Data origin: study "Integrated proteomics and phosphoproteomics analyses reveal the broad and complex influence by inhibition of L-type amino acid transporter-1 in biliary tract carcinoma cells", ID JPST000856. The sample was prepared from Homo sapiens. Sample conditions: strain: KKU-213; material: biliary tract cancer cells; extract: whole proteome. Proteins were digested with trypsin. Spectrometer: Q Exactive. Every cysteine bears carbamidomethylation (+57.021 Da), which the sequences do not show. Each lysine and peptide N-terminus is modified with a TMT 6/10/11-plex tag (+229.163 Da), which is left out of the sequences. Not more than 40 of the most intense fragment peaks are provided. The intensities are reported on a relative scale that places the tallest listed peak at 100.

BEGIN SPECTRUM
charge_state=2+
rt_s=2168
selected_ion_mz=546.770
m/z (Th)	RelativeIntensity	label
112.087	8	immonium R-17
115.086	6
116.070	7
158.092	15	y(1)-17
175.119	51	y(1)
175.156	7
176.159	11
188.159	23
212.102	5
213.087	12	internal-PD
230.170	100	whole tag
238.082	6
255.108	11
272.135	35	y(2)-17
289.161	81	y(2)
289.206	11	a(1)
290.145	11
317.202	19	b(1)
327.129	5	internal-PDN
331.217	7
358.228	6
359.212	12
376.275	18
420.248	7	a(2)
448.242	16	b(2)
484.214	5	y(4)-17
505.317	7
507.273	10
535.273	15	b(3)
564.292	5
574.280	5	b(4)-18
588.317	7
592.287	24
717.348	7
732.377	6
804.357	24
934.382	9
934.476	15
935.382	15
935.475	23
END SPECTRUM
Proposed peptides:
1. SMSGPDNR (0.99)
Molecular formula: C40[13C]4H74N13[15N]O16S | Monoisotopic mass: 1091.5232 Da | Matched intensity: 58% | Bonds covered: 5 of 7 | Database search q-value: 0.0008 | Source protein: RNA-binding protein EWS (EWSR1, Q01844) | Organism: Homo sapiens | Precursor neutral mass: 1091.525 Da | Order not fixed by the main ion series: G4-D6